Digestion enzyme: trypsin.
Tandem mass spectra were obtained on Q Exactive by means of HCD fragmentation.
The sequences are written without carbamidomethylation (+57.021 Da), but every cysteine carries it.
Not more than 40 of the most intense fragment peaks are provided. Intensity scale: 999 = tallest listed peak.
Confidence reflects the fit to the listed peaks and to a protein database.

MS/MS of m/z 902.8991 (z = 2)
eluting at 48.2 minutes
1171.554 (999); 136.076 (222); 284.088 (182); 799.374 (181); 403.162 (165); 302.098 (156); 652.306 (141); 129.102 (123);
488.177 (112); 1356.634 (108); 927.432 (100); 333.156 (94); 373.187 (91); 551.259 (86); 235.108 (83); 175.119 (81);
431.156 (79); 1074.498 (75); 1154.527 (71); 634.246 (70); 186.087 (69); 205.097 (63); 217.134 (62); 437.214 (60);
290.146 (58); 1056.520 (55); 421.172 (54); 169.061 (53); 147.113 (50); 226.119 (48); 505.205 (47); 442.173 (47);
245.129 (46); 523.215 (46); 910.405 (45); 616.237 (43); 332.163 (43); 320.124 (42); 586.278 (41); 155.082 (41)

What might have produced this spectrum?
EGDFGQPFQFTNFRD
P(correct): 0.99

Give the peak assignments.
290.146 y2+; 437.214 y3+; 551.259 y4+; 652.306 y5+; 799.374 y6+; 927.432 y7+; 1074.498 y8+; 1171.554 y9+; 586.278 y9++; 1356.634 y11+; 302.098 b3+; 634.246 b6+; 910.405 y7-NH3+; 1154.527 y9-NH3+; 169.061 b2-H2O+; 284.088 b3-H2O+; 431.156 b4-H2O+; 488.177 b5-H2O+; 616.237 b6-H2O+; 186.087 int. GQ; 205.097 int. FG; 217.134 int. PF-CO; 226.119 int. QP; 245.129 int. PF; 320.124 int. GDF; 333.156 int. FGQ; 373.187 int. QPF